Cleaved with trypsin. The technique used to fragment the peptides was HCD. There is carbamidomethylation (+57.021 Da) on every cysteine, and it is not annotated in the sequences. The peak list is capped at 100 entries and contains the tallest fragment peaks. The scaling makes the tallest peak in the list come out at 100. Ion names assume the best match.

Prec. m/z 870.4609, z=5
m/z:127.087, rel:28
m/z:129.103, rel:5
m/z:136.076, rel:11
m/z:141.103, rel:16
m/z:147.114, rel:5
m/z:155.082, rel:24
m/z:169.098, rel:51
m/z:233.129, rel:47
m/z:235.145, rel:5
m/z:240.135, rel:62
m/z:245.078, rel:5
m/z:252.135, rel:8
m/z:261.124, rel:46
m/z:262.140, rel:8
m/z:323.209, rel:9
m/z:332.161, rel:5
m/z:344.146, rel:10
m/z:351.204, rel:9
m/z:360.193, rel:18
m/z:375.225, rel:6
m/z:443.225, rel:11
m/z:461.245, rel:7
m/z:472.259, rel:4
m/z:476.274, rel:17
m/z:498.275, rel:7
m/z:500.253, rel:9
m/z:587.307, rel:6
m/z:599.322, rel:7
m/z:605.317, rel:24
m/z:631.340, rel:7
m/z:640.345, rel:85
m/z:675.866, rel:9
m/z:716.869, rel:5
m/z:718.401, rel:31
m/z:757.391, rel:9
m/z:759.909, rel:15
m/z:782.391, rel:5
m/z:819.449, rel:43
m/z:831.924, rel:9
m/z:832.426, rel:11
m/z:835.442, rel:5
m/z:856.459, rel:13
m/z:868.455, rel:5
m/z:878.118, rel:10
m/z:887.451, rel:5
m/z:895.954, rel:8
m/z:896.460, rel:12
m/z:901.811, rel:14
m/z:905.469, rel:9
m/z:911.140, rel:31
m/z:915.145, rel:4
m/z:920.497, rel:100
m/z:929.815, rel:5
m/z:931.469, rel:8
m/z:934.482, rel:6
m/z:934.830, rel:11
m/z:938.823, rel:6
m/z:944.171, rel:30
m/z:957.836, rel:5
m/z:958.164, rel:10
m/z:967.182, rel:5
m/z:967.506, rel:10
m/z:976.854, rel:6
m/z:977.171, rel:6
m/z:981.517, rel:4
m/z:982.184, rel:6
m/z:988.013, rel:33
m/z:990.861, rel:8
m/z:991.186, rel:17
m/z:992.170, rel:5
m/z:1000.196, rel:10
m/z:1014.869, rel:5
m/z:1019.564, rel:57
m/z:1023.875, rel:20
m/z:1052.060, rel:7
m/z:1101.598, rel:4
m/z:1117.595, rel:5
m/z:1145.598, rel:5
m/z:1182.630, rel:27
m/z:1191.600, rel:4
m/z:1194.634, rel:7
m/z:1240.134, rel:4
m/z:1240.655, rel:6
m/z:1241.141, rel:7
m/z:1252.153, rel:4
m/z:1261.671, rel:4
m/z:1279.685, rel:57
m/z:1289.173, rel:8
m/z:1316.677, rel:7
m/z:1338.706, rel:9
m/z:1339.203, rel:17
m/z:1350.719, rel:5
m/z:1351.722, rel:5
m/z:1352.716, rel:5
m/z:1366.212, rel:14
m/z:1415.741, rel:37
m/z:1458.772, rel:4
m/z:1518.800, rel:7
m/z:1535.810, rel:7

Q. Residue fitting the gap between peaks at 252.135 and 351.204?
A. Between the peaks lies a gap of 99.069, matching valine (V), for which the residue mass is 99.068.

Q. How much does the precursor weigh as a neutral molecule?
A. The m/z less the proton mass (1.00728), all multiplied by 5, is 4347.268 Da.

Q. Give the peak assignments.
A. a2 (127.087) | y1-H2O (129.103) | imm. Y (136.076) | internal PA-CO (141.103) | y1 (147.114) | b2 (155.082) | internal PA (169.098) | internal PY-CO (233.129) | internal PAA (240.135) | internal DE (245.078) | b3 (252.135) | internal PY (261.124) | y2 (262.140) | a4 (323.209) | internal APY (332.161) | internal VDE (344.146) | b4 (351.204) | internal PYV (360.193) | y3 (375.225) | internal PYVT (461.245) | y4 (476.274) | b5 (498.275) | internal PAAPY (500.253) | y5-H2O (587.307) | b6 (599.322) | y5 (605.317) | y11-H2O(2+) (631.340) | y11(2+) (640.345) | y12(2+) (675.866) | b12(2+) (716.869) | y6 (718.401) | y14(2+) (759.909) | b13(2+) (782.391) | y7 (819.449) | b14(2+) (831.924) | b14(2+) iso1 (832.426) | b22(3+) (878.118) | b15(2+) (895.954) | b15(2+) iso1 (896.460) | b23(3+) (911.140) | y8 (920.497) | b16(2+) (931.469) | b24(3+) (944.171) | b17(2+) (988.013) | b26(3+) (1000.196) | y9 (1019.564) | b27(3+) (1023.875) | b18(2+) (1052.060) | y10 (1182.630) | b20(2+) (1194.634) | b21(2+) (1252.153) | y11-H2O (1261.671) | y11 (1279.685) | b22(2+) (1316.677) | y12 (1350.719) | y12 iso1 (1351.722) | y12 iso2 (1352.716) | b23(2+) (1366.212) | b24(2+) (1415.741) | y26(2+) (1458.772) | y14 (1518.800)

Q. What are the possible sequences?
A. GPPVFTQEERYKMVQAIKWVDEVVPAAPYVTTLETLDK
Confidence: near certain

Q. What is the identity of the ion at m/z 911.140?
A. m/z 911.140 corresponds to b23(3+), i.e. the first 23 residues (GPPVFTQEERYKMVQAIKWVDEV), charge 3+.

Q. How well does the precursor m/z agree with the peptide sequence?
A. Using the theoretical m/z of 870.4573, one obtains an error of +4.1 ppm.